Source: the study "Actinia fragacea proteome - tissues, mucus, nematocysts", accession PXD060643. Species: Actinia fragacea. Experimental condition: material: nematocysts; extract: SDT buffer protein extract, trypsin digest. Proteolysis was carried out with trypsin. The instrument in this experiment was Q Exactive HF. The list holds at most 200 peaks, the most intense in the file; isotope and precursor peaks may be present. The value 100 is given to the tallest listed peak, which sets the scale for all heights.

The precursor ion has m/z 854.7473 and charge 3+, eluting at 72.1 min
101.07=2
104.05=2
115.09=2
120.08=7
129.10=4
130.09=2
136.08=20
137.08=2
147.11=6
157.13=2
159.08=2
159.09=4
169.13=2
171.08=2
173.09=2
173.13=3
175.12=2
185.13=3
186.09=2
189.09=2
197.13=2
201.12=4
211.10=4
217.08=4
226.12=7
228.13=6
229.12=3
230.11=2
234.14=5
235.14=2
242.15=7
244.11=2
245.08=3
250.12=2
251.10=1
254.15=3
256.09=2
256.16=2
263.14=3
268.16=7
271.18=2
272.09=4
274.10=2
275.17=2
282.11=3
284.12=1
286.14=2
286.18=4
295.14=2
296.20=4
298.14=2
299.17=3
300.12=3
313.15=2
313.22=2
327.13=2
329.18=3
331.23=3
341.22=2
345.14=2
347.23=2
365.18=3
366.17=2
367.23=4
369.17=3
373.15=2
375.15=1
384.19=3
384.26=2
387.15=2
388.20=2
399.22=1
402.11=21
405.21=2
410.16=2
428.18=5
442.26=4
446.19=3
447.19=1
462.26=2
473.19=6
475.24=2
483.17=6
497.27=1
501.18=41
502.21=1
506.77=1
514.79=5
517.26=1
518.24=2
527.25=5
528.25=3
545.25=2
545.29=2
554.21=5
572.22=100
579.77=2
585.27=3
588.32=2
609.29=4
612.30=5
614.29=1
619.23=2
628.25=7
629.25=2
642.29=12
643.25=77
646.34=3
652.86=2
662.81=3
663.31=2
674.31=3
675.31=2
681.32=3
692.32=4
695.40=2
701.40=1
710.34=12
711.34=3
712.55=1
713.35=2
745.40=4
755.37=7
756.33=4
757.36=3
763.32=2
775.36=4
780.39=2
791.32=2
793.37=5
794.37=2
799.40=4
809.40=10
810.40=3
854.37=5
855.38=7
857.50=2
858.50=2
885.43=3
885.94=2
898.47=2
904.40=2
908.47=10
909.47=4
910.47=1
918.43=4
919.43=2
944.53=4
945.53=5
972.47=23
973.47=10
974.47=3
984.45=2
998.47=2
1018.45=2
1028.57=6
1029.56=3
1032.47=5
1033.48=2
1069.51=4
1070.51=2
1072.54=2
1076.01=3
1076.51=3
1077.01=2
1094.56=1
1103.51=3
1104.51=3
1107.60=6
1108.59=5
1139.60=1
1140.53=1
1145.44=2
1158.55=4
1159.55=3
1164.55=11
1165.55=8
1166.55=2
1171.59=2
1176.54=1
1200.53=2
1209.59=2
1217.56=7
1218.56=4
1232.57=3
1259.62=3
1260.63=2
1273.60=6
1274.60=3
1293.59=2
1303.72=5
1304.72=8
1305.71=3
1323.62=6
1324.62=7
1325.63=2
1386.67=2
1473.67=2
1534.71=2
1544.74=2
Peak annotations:
147.11	y1+
234.14	y2+
365.18	y3+
585.27	y5+
642.29	y6+
755.37	y7+
918.43	y8+
1032.47	y9+
1103.51	y10+
1217.56	y11+
609.29	y11++
201.12	b2+
442.26	b4+
695.40	b7+
1069.51	b11+
1232.57	b12+
129.10	y1-H2O+
130.09	y1-NH3+
1200.53	y11-NH3+
296.20	b3-H2O+
173.13	a2+
101.07	Q immonium
104.05	M immonium
136.08	Y immonium
137.08	Y immonium isotope
919.43	y8+ isotope
1070.51	b11+ isotope
1104.51	y10+ isotope
1218.56	y11+ isotope
Proposed peptides:
1. LSIQPGVDGSDYINANYIGGYMSK [90%]
Modifications: none; Molecular formula: C113H172N28O38S; Error: +3.6 ppm; Bonds covered: 15 of 23; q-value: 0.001